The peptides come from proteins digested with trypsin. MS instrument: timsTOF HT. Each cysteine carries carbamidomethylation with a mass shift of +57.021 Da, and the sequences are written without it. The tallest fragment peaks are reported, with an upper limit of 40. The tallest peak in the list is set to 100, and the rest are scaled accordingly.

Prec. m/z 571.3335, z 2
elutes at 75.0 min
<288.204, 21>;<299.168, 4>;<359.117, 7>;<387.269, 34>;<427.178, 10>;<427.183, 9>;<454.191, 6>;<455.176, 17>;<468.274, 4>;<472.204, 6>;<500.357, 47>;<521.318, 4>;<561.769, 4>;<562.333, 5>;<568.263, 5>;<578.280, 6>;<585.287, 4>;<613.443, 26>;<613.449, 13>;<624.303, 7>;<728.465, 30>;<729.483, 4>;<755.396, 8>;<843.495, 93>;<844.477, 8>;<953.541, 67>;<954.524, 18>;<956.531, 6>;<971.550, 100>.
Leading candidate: GIQDDLLVLR - 0.99
Elemental formula: C50H88N14O16; Calculated monoisotopic mass: 1140.6503 Da; Error: +1.9 ppm; Explained intensity: 81%; Backbone bonds with an ion: 7 of 9; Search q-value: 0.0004; Neutral mass: 1140.652 Da; Order not fixed by the main ion series: G1-I2, L9-R10
Identified fragments: 971.550 (y(8)), 843.495 (y(7)), 953.541 (y(8)-H2O), 500.357 (y(4)), 387.269 (y(3)), 728.465 (y(6)), 613.443 (y(5)), 288.204 (y(2)), 954.524 (y(8)-NH3), 755.396 (b(7)), 624.303 (b(6)-H2O), 472.204 (int. IQDD), 562.333 (precursor-H2O++), 299.168 (b(3))